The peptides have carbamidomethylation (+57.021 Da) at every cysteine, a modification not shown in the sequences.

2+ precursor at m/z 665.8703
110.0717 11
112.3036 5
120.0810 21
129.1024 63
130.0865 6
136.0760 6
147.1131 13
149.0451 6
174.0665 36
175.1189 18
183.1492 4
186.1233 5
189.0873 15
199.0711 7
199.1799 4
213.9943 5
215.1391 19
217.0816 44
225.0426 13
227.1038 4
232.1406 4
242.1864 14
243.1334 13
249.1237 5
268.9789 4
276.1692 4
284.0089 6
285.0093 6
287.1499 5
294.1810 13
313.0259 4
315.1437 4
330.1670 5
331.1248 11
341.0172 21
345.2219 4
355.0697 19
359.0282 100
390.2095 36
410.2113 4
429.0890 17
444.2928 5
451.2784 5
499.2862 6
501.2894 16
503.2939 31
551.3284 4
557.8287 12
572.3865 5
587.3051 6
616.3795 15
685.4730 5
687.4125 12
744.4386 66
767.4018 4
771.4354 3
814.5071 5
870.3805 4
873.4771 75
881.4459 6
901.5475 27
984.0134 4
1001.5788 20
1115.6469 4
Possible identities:
1. SELKEGAILGTGR [very high]
Modifications: none | Mass error: +0.6 ppm | Explained intensity: 46% | Bonds covered: 10 of 12 | Neutral mass: 1329.726 Da | Residues whose order the peaks leave open: S1-E2, G10-T11
Fragment assignments: {"175.1189": "y1", "189.0873": "a2", "199.0711": "b2-H2O", "215.1391": "int. EL-CO", "217.0816": "b2", "232.1406": "y2", "242.1864": "int. LK", "243.1334": "int. EL", "330.1670": "b3", "390.2095": "y4", "501.2894": "y10 2+", "503.2939": "y5", "557.8287": "y11 2+", "587.3051": "b5", "616.3795": "y6", "687.4125": "y7", "744.4386": "y8", "873.4771": "y9", "1001.5788": "y10"}

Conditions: The sample originates from Homo sapiens. The fragmentation method was HCD.